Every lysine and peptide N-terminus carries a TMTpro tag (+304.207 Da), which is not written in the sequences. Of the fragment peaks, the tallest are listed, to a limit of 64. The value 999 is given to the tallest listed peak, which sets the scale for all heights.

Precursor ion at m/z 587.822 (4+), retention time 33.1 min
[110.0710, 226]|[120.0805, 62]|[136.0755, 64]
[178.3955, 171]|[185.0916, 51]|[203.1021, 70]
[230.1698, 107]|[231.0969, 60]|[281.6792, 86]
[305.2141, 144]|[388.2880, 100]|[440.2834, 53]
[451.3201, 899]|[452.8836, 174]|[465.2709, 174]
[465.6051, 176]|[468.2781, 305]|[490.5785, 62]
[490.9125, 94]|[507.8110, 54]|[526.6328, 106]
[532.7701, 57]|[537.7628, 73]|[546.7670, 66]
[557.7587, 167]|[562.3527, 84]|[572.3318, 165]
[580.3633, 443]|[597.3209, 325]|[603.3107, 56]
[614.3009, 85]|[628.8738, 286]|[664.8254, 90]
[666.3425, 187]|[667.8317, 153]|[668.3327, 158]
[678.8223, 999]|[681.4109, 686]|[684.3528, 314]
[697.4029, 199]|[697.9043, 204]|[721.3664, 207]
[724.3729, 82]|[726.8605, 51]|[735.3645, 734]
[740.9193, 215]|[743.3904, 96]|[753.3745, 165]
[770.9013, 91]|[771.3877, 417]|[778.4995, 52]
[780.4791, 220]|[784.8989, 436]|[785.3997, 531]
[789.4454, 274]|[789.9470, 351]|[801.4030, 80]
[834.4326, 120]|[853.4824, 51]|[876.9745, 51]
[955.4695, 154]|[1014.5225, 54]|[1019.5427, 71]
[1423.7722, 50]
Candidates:
  YESSPSHIELVVTEK with a sodium ion in place of a proton (+21.982 Da) (unlocalised) (high, 90%)
Measured neutral mass: 2347.259 Da
Fragment annotation:
451.3201  y1
580.3633  y2
681.4109  y3
780.4791  y4
572.3318  y7^2
628.8738  y8^2
697.4029  y9^2
465.2709  y9^3
740.9193  y10^2
789.4454  y11^2
526.6328  y11^3
468.2781  b1
597.3209  b2
684.3528  b3
771.3877  b4
955.4695  b6
546.7670  b7^2
603.3107  b8^2
678.8223  b9^2
735.3645  b10^2
784.8989  b11^2
834.4326  b12^2
562.3527  y2-18
281.6792  y2-18^2
666.3425  b3-18
753.3745  b4-18
537.7628  b7-18^2
743.3904  a4
185.0916  internal SP
203.1021  internal TE-28
231.0969  internal TE
110.0710  immonium H
136.0755  immonium Y
305.2141  cleaved tag
465.6051  y9^3 isotope
697.9043  y9^2 isotope
785.3997  b11^2 isotope
789.9470  y11^2 isotope

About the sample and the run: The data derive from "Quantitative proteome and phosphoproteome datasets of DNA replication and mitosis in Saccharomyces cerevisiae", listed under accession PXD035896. The sample comes from Saccharomyces cerevisiae. Experimental condition: strain: W303; material: cells; genotype: wild type; medium: YEPD (yeast extract, peptone, glucose); method: TMT isobaric labelling. Protease for the digest: trypsin. Fragmentation type: HCD.